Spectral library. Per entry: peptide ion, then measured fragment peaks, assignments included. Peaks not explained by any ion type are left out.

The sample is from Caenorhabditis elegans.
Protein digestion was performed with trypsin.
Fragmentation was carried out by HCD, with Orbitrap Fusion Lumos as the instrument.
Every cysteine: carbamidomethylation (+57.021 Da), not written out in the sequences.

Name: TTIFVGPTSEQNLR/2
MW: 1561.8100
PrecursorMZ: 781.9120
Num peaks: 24
120.081 2 imm F
175.119 3 y(1)
185.093 5 b(2)-H2O
203.102 7 b(2)
215.140 2 int TI
219.151 4 int FV-CO
233.165 5 int IF-CO
247.144 3 int FV
261.160 7 int IF
298.177 25 b(3)-H2O
316.187 10 b(3)
435.261 4 a(4)
463.258 5 b(4)
472.743 3 y(8)(2+)
530.308 4 y(4)
659.347 5 y(5)
746.383 7 y(6)
847.427 4 y(7)
944.481 37 y(8)
984.479 3 y(9)-NH3
1001.504 100 y(9)
1100.573 37 y(10)
1247.646 22 y(11)
1360.724 3 y(12)
Probability: 99%

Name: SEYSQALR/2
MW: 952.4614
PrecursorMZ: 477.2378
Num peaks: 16
136.076 24 imm Y
175.119 12 y(1)
189.088 41 a(2)
217.083 34 b(2)
223.107 4 int YS-CO
251.103 5 int YS
287.138 3 int SQA
288.205 4 y(2)
359.242 14 y(3)
380.149 4 b(3)
470.276 4 y(4)-NH3
487.300 15 y(4)
557.313 5 y(5)-NH3
574.334 62 y(5)
719.386 6 y(6)-H2O
737.397 100 y(6)
Probability: 99%

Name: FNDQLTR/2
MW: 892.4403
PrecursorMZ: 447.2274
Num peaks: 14
120.081 100 imm F
158.093 8 y(1)-NH3
175.119 48 y(1)
245.093 18 b(2)-NH3
259.140 6 y(2)-NH3
262.120 15 b(2)
276.167 27 y(2)
389.252 32 y(3)
500.285 15 y(4)-NH3
517.312 51 y(4)
614.327 8 y(5)-H2O
632.340 75 y(5)
729.358 29 y(6)-NH3
746.384 83 y(6)
Probability: 99%

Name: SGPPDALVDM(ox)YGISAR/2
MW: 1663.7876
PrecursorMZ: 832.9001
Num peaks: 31
158.093 9 y(1)-NH3
175.119 13 y(1)
214.118 5 a(3)
224.102 6 b(3)-H2O
242.114 12 b(3)
284.124 7 int PDA
310.141 20 int PPD
333.190 12 y(3)
381.175 7 int PPDA
397.209 7 int PDAL
436.183 10 b(5)-H2O
503.294 15 y(5)
507.221 9 b(6)-H2O
666.363 10 y(6)
680.353 7 y(13)-CH4SO(2+)
712.353 12 y(13)(2+)
728.879 82 y(14)-CH4SO(2+)
749.393 23 y(7)-CH4SO
760.878 100 y(14)(2+)
813.394 17 y(7)
864.424 27 y(8)-CH4SO
928.419 45 y(8)
963.490 48 y(9)-CH4SO
1027.491 41 y(9)
1076.580 26 y(10)-CH4SO
1140.572 26 y(10)
1147.616 25 y(11)-CH4SO
1211.613 24 y(11)
1326.632 14 y(12)
1359.696 59 y(13)-CH4SO
1423.691 50 y(13)
Probability: 99%

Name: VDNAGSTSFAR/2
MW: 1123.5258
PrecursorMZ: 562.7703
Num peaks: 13
187.109 9 a(2)
215.102 14 b(2)
230.078 9 int DN
329.147 21 b(3)
400.187 7 b(4)
480.257 9 y(4)
581.304 12 y(5)
668.344 14 y(6)
725.362 100 y(7)
796.399 31 y(8)
910.440 33 y(9)
1008.447 13 y(10)-NH3
1025.468 26 y(10)
Probability: 99%